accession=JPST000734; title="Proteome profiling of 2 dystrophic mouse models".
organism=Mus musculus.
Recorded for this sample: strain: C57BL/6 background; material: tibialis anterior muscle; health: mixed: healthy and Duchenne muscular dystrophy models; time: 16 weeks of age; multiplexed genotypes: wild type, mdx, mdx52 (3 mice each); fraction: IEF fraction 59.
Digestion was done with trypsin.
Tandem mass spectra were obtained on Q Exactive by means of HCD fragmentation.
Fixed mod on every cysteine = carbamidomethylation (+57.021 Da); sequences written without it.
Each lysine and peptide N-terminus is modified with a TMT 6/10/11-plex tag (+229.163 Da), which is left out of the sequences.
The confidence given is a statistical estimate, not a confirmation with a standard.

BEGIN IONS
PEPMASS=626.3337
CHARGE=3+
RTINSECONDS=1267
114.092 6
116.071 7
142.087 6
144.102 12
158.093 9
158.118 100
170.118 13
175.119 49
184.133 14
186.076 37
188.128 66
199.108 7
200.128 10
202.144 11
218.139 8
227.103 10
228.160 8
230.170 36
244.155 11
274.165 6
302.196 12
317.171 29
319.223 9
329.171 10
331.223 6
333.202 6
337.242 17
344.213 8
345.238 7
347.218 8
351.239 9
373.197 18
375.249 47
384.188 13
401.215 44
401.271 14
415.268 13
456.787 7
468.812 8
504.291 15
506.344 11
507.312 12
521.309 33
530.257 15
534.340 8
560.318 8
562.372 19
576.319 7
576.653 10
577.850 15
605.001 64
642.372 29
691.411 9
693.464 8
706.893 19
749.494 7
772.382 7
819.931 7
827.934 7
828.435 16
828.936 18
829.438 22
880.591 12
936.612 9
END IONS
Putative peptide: NKQM(ox)EIEEPER
Probability: 99%
PTMs: oxidation on M4 | Calculated mass: 1875.9766 Da | Explained intensity: 24% | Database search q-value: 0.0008 | From protein: Sodium channel protein type 4 subunit alpha (Scn4a, Q9ER60) | Precursor neutral mass: 1875.979 Da
Explained peaks: 175.12 = y1; 401.22 = y3; 530.26 = y4; 772.38 = y6; 344.21 = b1; 351.24 = b2++; 415.27 = b3++; 158.09 = y1-NH3; 384.19 = y3-NH3; 605.00 = parent-CH4SO+++; 230.17 = cleaved tag